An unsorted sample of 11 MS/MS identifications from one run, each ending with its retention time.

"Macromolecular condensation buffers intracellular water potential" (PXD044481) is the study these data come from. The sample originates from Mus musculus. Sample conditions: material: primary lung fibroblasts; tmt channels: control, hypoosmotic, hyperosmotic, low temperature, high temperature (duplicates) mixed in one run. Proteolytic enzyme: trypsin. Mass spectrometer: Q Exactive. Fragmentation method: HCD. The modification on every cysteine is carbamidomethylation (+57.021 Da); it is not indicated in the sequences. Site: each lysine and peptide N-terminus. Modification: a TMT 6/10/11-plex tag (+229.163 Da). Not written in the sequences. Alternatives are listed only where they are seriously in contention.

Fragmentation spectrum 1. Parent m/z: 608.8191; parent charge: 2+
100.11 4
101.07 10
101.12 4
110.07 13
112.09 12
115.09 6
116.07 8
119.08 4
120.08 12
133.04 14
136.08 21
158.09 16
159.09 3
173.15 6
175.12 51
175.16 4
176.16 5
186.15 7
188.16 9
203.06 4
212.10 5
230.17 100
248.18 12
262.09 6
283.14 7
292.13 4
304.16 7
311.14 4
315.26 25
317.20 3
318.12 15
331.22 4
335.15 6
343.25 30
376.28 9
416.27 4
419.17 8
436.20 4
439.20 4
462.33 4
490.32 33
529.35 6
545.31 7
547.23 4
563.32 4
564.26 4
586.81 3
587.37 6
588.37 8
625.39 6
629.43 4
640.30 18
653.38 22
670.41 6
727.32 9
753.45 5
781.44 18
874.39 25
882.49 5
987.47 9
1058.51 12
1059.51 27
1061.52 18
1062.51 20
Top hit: IFYQTCR
Certainty: 99%
Peak assignments: 175.12 = y1, 335.15 = y2, 436.20 = y3, 564.26 = y4, 727.32 = y5, 874.39 = y6, 343.25 = b1, 490.32 = b2, 653.38 = b3, 781.44 = b4, 882.49 = b5, 158.09 = y1-NH3, 318.12 = y2-NH3, 419.17 = y3-NH3, 547.23 = y4-NH3, 315.26 = a1, 462.33 = a2, 625.39 = a3, 753.45 = a4, 262.09 = internal TC, 283.14 = internal FY-CO, 292.13 = internal YQ, 311.14 = internal FY, 439.20 = internal FYQ, 101.07 = Imm-Q, 112.09 = Imm-R-NH3, 120.08 = Imm-F, 133.04 = Imm-C(cam), 136.08 = Imm-Y, 230.17 = intact tag
Eluted at 81.9 min

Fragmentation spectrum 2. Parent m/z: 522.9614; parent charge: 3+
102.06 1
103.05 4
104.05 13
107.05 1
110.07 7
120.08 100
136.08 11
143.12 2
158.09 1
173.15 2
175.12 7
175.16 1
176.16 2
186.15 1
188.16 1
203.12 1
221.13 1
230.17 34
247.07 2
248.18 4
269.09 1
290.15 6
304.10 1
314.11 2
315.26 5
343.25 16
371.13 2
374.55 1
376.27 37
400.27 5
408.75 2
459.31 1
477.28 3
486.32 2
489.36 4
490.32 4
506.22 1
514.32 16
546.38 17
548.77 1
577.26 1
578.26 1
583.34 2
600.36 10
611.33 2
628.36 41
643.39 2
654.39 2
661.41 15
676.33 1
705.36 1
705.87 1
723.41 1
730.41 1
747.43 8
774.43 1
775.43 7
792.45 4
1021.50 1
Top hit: IGNNFMDGLK
Certainty: 99%
Peak assignments: 376.27 = y1, 489.36 = y2, 546.38 = y3, 661.41 = y4, 792.45 = y5, 343.25 = b1, 400.27 = b2, 514.32 = b3, 628.36 = b4, 775.43 = b5, 1021.50 = b7, 643.39 = y4-H2O, 774.43 = y5-H2O, 611.33 = b4-NH3, 315.26 = a1, 486.32 = a3, 600.36 = a4, 747.43 = a5, 247.07 = internal MD, 304.10 = internal MDG, 104.05 = Imm-M, 120.08 = Imm-F, 230.17 = intact tag
Eluted at 123.8 min

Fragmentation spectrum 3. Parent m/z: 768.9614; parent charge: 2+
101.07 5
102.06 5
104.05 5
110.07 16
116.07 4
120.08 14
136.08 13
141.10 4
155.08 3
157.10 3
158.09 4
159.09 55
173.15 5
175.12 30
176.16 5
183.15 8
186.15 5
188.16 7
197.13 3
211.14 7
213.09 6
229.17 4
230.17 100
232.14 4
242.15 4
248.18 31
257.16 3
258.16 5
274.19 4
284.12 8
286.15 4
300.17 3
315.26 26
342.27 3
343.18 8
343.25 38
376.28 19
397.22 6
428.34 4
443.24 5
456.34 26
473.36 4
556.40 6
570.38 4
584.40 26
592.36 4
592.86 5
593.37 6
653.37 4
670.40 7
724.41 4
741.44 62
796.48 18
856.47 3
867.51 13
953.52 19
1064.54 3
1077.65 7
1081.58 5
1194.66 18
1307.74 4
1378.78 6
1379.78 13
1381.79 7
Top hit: ILQPDAPLWVR
Certainty: 99%
Peak assignments: 175.12 = y1, 274.19 = y2, 670.40 = y5, 741.44 = y6, 856.47 = y7, 953.52 = y8, 1081.58 = y9, 1194.66 = y10, 343.25 = b1, 456.34 = b2, 584.40 = b3, 796.48 = b5, 867.51 = b6, 1077.65 = b8, 158.09 = y1-NH3, 257.16 = y2-NH3, 443.24 = y3-NH3, 653.37 = y5-NH3, 724.41 = y6-NH3, 1064.54 = y9-NH3, 315.26 = a1, 428.34 = a2, 556.40 = a3, 183.15 = internal PL-CO, 211.14 = internal PL, 213.09 = internal PD, 242.15 = internal LQ, 258.16 = internal WV-CO, 284.12 = internal PDA, 286.15 = internal WV, 300.17 = internal LW, 397.22 = internal PLW, 101.07 = Imm-Q, 159.09 = Imm-W, 230.17 = intact tag
Eluted at 139.9 min

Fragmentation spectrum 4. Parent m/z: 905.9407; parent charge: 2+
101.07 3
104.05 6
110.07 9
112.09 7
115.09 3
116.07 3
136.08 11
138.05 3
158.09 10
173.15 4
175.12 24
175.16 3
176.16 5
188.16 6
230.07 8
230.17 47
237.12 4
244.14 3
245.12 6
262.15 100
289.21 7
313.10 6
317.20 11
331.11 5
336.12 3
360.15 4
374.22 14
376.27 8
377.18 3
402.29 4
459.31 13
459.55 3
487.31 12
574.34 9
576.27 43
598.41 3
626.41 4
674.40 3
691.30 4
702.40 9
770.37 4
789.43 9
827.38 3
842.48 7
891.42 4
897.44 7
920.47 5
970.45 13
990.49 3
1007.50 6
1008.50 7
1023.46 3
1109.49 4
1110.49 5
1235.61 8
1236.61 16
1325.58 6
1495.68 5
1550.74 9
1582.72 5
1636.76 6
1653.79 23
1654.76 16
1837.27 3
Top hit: SGLSQSMSIDAQDSR
Certainty: 99%
Peak assignments: 175.12 = y1, 262.15 = y2, 377.18 = y3, 576.27 = y5, 691.30 = y6, 1109.49 = y10, 317.20 = b1, 374.22 = b2, 487.31 = b3, 574.34 = b4, 702.40 = b5, 789.43 = b6, 920.47 = b7, 1007.50 = b8, 1235.61 = b10, 1636.76 = b14, 158.09 = y1-NH3, 244.14 = y2-H2O, 245.12 = y2-NH3, 360.15 = y3-NH3, 289.21 = a1, 459.31 = a3, 674.40 = a5, 101.07 = Imm-Q, 104.05 = Imm-M, 112.09 = Imm-R-NH3, 230.17 = intact tag, 1008.50 = b8 isotope, 1110.49 = y10 isotope
Eluted at 72.2 min

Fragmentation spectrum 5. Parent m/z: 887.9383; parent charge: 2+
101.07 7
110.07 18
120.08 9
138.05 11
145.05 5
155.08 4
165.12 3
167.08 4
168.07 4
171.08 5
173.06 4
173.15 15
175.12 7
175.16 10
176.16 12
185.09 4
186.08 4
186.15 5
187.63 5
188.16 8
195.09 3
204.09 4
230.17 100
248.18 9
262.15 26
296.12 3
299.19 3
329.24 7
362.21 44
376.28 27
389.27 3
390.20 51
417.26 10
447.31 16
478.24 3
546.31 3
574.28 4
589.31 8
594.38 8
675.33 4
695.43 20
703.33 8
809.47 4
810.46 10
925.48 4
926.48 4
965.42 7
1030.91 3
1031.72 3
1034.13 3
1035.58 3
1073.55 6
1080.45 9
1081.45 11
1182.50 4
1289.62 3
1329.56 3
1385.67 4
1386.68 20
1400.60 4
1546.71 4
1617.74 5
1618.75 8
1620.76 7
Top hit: CPSEFDDTFAK
Certainty: 99%
Peak assignments: 376.28 = y1, 447.31 = y2, 594.38 = y3, 695.43 = y4, 810.46 = y5, 925.48 = y6, 1385.67 = y10, 390.20 = b1, 574.28 = b3, 703.33 = b4, 965.42 = b6, 1080.45 = b7, 362.21 = a1, 675.33 = a4, 120.08 = Imm-F, 230.17 = intact tag, 926.48 = y6 isotope, 1081.45 = b7 isotope
Eluted at 100.5 min

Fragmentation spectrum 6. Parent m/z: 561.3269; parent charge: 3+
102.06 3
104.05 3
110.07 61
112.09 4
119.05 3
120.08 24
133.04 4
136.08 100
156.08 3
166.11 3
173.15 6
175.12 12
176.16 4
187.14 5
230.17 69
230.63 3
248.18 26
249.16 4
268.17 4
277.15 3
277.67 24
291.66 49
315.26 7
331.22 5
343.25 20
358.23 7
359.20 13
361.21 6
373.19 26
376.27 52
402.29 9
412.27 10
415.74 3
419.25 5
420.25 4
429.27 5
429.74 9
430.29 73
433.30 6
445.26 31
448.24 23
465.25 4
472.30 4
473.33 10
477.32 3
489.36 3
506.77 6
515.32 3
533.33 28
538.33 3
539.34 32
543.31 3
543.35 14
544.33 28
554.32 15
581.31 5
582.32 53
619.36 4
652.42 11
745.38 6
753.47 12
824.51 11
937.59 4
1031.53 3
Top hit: TNHYLATLYK
Certainty: 99%
Peak assignments: 376.27 = y1, 539.34 = y2, 652.42 = y3, 753.47 = y4, 824.51 = y5, 937.59 = y6, 619.36 = y8^2, 331.22 = b1, 445.26 = b2, 582.32 = b3, 291.66 = b3^2, 745.38 = b4, 373.19 = b4^2, 429.74 = b5^2, 465.25 = b6^2, 506.77 = b7-H2O^2, 554.32 = a3, 249.16 = internal YL-CO, 277.15 = internal YL, 110.07 = Imm-H, 136.08 = Imm-Y, 230.17 = intact tag
Eluted at 97.2 min

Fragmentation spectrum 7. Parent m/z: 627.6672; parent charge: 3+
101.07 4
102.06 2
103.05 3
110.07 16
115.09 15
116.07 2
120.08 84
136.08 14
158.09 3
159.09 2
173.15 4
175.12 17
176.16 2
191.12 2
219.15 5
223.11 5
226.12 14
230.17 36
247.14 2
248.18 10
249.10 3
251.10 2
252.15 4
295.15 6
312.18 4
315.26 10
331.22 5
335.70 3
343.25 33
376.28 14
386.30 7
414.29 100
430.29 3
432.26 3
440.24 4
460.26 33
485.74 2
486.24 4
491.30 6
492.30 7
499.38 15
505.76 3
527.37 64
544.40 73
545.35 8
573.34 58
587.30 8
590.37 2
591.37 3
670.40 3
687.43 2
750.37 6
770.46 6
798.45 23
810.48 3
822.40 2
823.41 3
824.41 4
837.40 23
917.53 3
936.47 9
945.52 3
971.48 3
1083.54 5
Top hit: TELPQFVSYFQHR
Certainty: 99%
Peak assignments: 175.12 = y1, 312.18 = y2, 440.24 = y3, 587.30 = y4, 750.37 = y5, 837.40 = y6, 936.47 = y7, 1083.54 = y8, 331.22 = b1, 460.26 = b2, 573.34 = b3, 670.40 = b4, 798.45 = b5, 945.52 = b6, 158.09 = y1-NH3, 295.15 = y2-NH3, 432.26 = a2, 545.35 = a3, 770.46 = a5, 917.53 = a6, 219.15 = internal FV-CO, 223.11 = internal SY-CO, 226.12 = internal PQ, 247.14 = internal FV, 251.10 = internal SY, 101.07 = Imm-Q, 102.06 = Imm-E, 110.07 = Imm-H, 120.08 = Imm-F, 136.08 = Imm-Y, 230.17 = intact tag
Eluted at 135.7 min

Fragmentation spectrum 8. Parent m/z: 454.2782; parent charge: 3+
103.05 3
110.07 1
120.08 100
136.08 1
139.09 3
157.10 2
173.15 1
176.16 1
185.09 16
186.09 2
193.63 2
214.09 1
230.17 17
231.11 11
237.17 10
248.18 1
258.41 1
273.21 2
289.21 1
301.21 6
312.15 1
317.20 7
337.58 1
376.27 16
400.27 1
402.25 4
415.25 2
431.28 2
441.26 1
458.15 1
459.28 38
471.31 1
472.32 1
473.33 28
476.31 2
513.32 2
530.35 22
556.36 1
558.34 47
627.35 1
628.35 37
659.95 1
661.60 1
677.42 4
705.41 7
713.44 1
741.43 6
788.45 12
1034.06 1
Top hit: SPVDLFPK
Certainty: 98%
Peak assignments: 376.27 = y1, 473.33 = y2, 237.17 = y2^2, 317.20 = b1, 513.32 = b3, 628.35 = b4, 741.43 = b5, 289.21 = a1, 713.44 = a5, 312.15 = internal PVD, 120.08 = Imm-F, 230.17 = intact tag
Eluted at 118.9 min

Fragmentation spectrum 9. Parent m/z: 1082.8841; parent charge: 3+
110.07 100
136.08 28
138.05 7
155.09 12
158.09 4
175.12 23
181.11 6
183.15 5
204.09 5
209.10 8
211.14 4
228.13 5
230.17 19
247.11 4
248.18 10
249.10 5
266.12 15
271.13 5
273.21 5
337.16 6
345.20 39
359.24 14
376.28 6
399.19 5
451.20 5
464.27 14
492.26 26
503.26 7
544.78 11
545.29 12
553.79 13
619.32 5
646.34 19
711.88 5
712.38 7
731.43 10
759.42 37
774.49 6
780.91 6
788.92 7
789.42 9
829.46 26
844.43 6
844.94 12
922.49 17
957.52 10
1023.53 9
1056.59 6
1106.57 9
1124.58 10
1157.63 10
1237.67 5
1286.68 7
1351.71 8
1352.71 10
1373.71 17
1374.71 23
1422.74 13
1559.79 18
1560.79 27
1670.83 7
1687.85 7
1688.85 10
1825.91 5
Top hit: DFPGIYTTINAHQWSETVQPIMEALR
Certainty: 99%
Peak assignments: 175.12 = y1, 359.24 = y3, 619.32 = y5, 829.46 = y7, 957.52 = y8, 1056.59 = y9, 1157.63 = y10, 1286.68 = y11, 1373.71 = y12, 345.20 = b1, 492.26 = b2, 646.34 = b4, 759.42 = b5, 922.49 = b6, 1023.53 = b7, 1124.58 = b8, 1237.67 = b9, 1351.71 = b10, 1422.74 = b11, 1559.79 = b12, 1687.85 = b13, 844.43 = b13^2, 158.09 = y1-NH3, 1106.57 = b8-H2O, 1670.83 = b13-NH3, 464.27 = a2, 731.43 = a5, 181.11 = internal AH-CO, 183.15 = internal PI-CO, 209.10 = internal AH, 211.14 = internal PI, 228.13 = internal IN, 266.12 = internal HQ, 337.16 = internal AHQ, 451.20 = internal NAHQ, 110.07 = Imm-H, 136.08 = Imm-Y, 230.17 = intact tag, 844.94 = b13^2 isotope, 1352.71 = b10 isotope, 1374.71 = y12 isotope, 1560.79 = b12 isotope, 1688.85 = b13 isotope
Eluted at 145.8 min

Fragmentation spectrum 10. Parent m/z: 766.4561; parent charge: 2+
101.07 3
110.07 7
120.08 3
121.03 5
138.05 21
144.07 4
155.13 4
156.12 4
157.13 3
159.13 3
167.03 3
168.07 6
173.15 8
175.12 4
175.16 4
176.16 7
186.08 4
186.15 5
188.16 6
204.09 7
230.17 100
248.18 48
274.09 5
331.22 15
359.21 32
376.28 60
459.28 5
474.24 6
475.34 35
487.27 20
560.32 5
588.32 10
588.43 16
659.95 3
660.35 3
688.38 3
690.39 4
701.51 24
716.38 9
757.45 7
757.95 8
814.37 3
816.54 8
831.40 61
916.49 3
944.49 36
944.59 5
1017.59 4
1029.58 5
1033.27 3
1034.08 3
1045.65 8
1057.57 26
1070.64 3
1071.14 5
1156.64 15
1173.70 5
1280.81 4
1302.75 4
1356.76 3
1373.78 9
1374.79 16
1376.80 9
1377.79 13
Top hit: EQTQDLIVK
Certainty: 99%
Peak assignments: 376.28 = y1, 475.34 = y2, 588.43 = y3, 701.51 = y4, 816.54 = y5, 944.59 = y6, 1045.65 = y7, 1173.70 = y8, 359.21 = b1, 487.27 = b2, 588.32 = b3, 716.38 = b4, 831.40 = b5, 944.49 = b6, 1057.57 = b7, 1156.64 = b8, 814.37 = b5-NH3, 331.22 = a1, 459.28 = a2, 560.32 = a3, 688.38 = a4, 916.49 = a6, 1029.58 = a7, 757.45 = prec-H2O^2, 757.95 = prec-NH3^2, 101.07 = Imm-Q, 230.17 = intact tag
Eluted at 85.3 min

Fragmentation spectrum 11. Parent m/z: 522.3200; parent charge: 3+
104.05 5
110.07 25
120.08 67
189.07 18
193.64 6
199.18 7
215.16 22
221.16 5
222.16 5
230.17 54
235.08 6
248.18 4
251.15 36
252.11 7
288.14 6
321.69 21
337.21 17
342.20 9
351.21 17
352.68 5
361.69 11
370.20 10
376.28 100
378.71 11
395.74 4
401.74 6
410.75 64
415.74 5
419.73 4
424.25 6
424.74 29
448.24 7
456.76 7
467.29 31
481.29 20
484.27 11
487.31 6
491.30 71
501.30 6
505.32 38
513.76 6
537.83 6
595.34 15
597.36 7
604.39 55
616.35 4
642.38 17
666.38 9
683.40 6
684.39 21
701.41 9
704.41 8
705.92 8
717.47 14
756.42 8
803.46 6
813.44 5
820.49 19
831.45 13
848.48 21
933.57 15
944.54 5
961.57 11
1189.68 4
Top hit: RDLSFLLDK
Certainty: 99%
Peak assignments: 376.28 = y1, 491.30 = y2, 604.39 = y3, 717.47 = y4, 193.64 = b1^2, 501.30 = b2, 251.15 = b2^2, 701.41 = b4, 351.21 = b4^2, 848.48 = b5, 424.74 = b5^2, 961.57 = b6, 481.29 = b6^2, 537.83 = b7^2, 1189.68 = b8, 595.34 = b8^2, 484.27 = b2-NH3, 597.36 = b3-NH3, 683.40 = b4-H2O, 684.39 = b4-NH3, 342.20 = b4-H2O^2, 831.45 = b5-NH3, 415.74 = b5-H2O^2, 944.54 = b6-NH3, 820.49 = a5, 933.57 = a6, 120.08 = Imm-F, 230.17 = intact tag
Eluted at 129.0 min